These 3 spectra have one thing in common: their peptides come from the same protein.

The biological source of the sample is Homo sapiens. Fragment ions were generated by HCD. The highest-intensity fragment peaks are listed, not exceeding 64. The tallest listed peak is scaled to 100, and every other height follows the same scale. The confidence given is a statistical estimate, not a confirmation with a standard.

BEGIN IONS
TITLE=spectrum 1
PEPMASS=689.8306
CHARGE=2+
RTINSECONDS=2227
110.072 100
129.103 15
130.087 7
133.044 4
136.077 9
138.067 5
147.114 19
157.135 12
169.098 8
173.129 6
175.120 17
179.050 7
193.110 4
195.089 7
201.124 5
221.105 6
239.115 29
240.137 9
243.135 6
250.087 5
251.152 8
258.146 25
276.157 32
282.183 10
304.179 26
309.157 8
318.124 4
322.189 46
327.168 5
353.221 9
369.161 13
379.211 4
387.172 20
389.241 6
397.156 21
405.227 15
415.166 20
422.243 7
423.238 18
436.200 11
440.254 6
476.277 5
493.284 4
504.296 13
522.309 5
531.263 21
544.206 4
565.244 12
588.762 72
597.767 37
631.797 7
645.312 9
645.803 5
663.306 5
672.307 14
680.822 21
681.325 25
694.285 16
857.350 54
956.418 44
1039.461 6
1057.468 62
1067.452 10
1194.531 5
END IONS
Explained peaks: 175.120 [y1+]; 436.200 [y3+]; 565.244 [y4+]; 694.285 [y5+]; 857.350 [y6+]; 956.418 [y7+]; 1057.468 [y8+]; 1194.531 [y9+]; 597.767 [y9++]; 322.189 [b3+]; 423.238 [b4+]; 522.309 [b5+]; 318.124 [y2-NH3+]; 1039.461 [y8-H2O+]; 588.762 [y9-H2O++]; 645.803 [y10-NH3++]; 304.179 [b3-H2O+]; 405.227 [b4-H2O+]; 504.296 [b5-H2O+]; 157.135 [a2+]; 680.822 [parent-H2O++]; 173.129 [internal-TV-CO]; 201.124 [internal-TV]; 221.105 [internal-HT-H2O]; 239.115 [internal-HT]; 251.152 [internal-LH]; 110.072 [imm(H)]; 133.044 [imm(C(cam))]; 136.077 [imm(Y)]; 681.325 [parent-H2O++ isotope]
Possible identities:
1. ALHTVYEETC(cam)R, 0.99

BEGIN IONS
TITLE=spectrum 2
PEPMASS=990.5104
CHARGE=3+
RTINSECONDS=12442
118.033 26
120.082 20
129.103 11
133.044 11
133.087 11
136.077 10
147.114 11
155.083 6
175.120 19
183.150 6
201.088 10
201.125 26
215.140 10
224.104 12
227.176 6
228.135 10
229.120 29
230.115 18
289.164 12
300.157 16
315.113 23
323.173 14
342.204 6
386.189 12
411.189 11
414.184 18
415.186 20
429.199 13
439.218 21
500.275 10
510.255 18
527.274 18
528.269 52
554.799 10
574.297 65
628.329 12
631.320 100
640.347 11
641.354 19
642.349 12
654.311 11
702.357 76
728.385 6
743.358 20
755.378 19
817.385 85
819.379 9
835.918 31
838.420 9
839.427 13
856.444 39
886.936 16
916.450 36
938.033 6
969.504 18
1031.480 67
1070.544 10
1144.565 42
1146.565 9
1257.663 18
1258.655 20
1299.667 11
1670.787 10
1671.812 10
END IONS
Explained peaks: 175.120 [y1+]; 289.164 [y2+]; 574.297 [y5+]; 631.320 [y6+]; 702.357 [y7+]; 817.385 [y8+]; 916.450 [y9+]; 1031.480 [y10+]; 1144.565 [y11+]; 835.918 [y16++]; 229.120 [b2+]; 342.204 [b3+]; 528.269 [b5+]; 641.354 [b6+]; 728.385 [b7+]; 856.444 [b9+]; 439.218 [b4-H2O+]; 510.255 [b5-H2O+]; 201.125 [a2+]; 500.275 [a5+]; 155.083 [internal-PG]; 215.140 [internal-IT]; 227.176 [internal-LL]; 230.115 [internal-TQ]; 300.157 [internal-IDA]; 315.113 [internal-PGC(cam)]; 414.184 [internal-PGC(cam)V]; 133.044 [imm(C(cam))]
Possible identities:
1. EVIDAISGAITQTPGC(cam)VLLDVDAGPSTNR, 0.99

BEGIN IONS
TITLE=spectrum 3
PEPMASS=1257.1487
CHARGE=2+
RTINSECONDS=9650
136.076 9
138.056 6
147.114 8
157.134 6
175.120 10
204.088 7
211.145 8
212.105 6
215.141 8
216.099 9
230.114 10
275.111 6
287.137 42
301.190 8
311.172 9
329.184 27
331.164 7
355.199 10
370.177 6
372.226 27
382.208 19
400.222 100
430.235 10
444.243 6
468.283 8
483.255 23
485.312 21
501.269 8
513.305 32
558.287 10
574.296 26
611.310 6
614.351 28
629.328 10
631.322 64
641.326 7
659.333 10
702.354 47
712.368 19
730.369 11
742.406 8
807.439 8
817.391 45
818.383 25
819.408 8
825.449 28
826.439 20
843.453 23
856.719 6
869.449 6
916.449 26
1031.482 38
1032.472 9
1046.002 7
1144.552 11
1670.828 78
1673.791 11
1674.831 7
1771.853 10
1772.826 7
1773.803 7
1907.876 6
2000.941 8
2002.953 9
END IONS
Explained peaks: 175.120 [y1+]; 574.296 [y5+]; 631.322 [y6+]; 702.354 [y7+]; 817.391 [y8+]; 916.449 [y9+]; 1031.482 [y10+]; 1144.552 [y11+]; 629.328 [y12++]; 1670.828 [y16+]; 1771.853 [y17+]; 2000.941 [y19+]; 329.184 [b4+]; 400.222 [b5+]; 513.305 [b6+]; 614.351 [b7+]; 742.406 [b8+]; 843.453 [b9+]; 311.172 [b4-H2O+]; 382.208 [b5-H2O+]; 825.449 [b9-H2O+]; 826.439 [b9-NH3+]; 157.134 [a2+]; 301.190 [a4+]; 372.226 [a5+]; 485.312 [a6+]; 212.105 [internal-TQ-H2O]; 215.141 [internal-IT]; 216.099 [internal-TN]; 230.114 [internal-TQ]; 331.164 [internal-TQT]; 444.243 [internal-ITQT]
Possible identities:
1. AISGAITQTPGC(cam)VLLDVDAGPSTNR, 0.99

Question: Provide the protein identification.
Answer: Formimidoyltransferase-cyclodeaminase (FTCD, O95954).

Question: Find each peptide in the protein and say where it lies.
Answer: EVIDAISGAITQTPGCVLLDVDAGPSTNR (18-46), AISGAITQTPGCVLLDVDAGPSTNR (22-46), ALHTVYEETCR (245-255).

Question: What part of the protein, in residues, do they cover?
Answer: A total of 40 of 541 residues (7%).